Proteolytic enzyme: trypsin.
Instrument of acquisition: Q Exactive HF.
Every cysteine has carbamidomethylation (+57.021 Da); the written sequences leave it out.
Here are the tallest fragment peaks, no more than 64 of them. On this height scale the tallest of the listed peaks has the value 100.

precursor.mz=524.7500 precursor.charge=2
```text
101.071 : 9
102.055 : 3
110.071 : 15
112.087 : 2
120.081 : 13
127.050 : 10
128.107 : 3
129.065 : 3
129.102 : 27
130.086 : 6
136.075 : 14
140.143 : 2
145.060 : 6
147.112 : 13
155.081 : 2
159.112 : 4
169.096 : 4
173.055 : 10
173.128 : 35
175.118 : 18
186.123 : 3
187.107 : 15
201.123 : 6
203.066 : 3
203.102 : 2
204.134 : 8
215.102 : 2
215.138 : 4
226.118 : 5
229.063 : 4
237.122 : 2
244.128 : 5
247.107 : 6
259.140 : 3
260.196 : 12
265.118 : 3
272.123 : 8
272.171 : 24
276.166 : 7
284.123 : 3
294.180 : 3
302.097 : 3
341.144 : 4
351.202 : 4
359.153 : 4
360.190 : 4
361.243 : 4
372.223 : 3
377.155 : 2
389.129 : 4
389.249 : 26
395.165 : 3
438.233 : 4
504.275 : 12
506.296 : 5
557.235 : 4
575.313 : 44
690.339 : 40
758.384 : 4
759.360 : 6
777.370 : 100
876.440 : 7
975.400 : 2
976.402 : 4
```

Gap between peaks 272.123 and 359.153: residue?
The peaks are 87.030 apart, matching serine (S) with residue mass 87.032.

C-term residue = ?
It is arginine (R).

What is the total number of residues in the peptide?
Residues: 10.

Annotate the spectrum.
175.118 -> y1 +R; 276.166 -> y2 +T; 389.249 -> y3 +L; 504.275 -> y4 +D; 575.313 -> y5 +A; 690.339 -> y6 +D; 777.370 -> y7 +S; 876.440 -> y8 +V; 173.055 -> b2 +GD; 272.123 -> b3 +V; 359.153 -> b4 +S; 259.140 -> y2-NH3; 372.223 -> y3-NH3; 759.360 -> y7-H2O; 341.144 -> b4-H2O; 145.060 -> a2; 244.128 -> a3; 159.112 -> internal VS-CO; 169.096 -> internal VS-H2O; 187.107 -> internal VS; 203.066 -> internal SD; 215.102 -> internal DV; 215.138 -> internal LT; 302.097 -> internal DAD; 389.129 -> internal SDAD; 112.087 -> R-NH3 immonium

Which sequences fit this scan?
* GDVSDADLTR - firm